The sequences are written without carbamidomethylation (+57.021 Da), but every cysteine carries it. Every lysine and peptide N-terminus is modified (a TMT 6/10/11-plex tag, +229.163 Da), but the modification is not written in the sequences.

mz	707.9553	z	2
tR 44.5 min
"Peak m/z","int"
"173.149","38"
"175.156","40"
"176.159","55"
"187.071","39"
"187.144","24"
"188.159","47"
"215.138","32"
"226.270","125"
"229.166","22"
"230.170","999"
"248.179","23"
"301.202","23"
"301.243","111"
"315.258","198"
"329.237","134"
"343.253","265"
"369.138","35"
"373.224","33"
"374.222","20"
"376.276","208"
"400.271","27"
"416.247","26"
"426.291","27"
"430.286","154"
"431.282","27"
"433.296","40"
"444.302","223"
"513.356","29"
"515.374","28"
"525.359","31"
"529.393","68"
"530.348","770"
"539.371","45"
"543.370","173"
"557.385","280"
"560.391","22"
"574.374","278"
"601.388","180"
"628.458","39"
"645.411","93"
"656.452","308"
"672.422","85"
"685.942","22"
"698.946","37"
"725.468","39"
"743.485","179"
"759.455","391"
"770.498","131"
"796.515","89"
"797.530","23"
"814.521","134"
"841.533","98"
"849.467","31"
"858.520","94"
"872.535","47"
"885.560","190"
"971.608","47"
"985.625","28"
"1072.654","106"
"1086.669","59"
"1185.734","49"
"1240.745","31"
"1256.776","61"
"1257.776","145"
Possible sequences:
#1 ITLVSAAPGK (confidence 0.99)
Elemental formula: C59[13C]8H117N13[15N]2O17 | Theoretical neutral mass: 1413.8961 Da | Species: Homo sapiens | Neutral mass: 1413.896 Da | Order taken from the database: none
Fragment annotation:
187.144: int TL-CO
215.138: int TL
230.170: cleaved tag
315.258: a1
343.253: b1
376.276: y1
426.291: b2-H2O
433.296: y2
444.302: b2
529.393: a3
530.348: y3
539.371: b3-H2O
557.385: b3
601.388: y4
628.458: a4
656.452: b4
672.422: y5
698.946: p-H2O(2+)
725.468: b5-H2O
743.485: b5
759.455: y6
796.515: b6-H2O
814.521: b6
858.520: y7
885.560: b7
971.608: y8
1072.654: y9

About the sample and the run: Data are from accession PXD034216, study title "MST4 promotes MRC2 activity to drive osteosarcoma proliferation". The sample material stems from Homo sapiens. The sample: strain: SaOS-2; material: osteosarcoma cells; tmt mix: MST4 overexpression and empty vector control, three replicates each. Proteins were subjected to digestion with trypsin. Spectra were recorded on Orbitrap Fusion using HCD fragmentation.